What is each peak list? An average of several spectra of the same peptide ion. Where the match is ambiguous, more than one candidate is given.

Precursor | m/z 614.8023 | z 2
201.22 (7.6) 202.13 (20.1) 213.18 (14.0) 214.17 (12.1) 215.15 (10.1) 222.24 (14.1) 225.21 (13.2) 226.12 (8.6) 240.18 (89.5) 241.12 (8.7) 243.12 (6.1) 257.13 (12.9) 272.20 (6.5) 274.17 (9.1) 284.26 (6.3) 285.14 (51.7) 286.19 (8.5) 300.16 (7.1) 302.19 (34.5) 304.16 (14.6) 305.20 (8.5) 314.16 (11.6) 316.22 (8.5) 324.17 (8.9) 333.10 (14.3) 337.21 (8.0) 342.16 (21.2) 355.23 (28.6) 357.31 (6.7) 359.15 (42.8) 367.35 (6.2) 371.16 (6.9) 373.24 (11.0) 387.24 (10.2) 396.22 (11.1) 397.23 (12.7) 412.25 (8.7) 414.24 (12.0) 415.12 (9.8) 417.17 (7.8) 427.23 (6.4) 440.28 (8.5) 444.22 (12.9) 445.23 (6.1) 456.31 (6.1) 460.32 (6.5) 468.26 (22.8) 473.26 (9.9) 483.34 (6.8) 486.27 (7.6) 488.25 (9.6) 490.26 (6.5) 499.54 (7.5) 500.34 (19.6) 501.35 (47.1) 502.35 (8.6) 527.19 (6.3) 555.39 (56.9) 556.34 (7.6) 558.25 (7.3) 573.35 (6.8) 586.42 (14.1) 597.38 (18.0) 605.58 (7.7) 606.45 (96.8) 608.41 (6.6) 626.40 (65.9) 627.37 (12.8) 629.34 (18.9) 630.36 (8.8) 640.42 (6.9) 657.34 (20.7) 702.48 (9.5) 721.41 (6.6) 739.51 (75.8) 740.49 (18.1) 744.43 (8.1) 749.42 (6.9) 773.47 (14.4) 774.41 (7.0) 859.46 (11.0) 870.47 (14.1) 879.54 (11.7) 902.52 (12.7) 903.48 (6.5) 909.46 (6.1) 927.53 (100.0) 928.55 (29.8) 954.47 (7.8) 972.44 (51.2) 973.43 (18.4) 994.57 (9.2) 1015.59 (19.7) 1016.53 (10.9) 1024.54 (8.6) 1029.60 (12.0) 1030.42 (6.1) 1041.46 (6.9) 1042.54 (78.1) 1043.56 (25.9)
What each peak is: a2 = 274.17, b2-H2O = 284.26, b2 = 302.19, b3 = 359.15, y4 = 468.26, b4 = 490.26, y5 = 555.39, y5 isotope = 556.34, y6-H2O = 608.41, y6 = 626.40, y6 isotope = 627.37, y7-H2O = 721.41, y7 = 739.51, y7 isotope = 740.49, y8 = 870.47, y9-H2O = 909.46, y9 = 927.53, y9 isotope = 928.55, y10-H2O = 1024.54, y10 = 1042.54, y10 isotope = 1043.56
Interpretation: WDGMLASL(+6)DSK, probability 0.99
Molecular formula: C47[13C]6H83N13O18S
Theoretical neutral mass: 1227.5901 Da
Share of listed intensity explained: 36%
Protein's organism: Escherichia coli

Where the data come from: Sample from Escherichia coli. Fragmentation technique: HCD. Fragment m/z values are accurate only to about 0.5.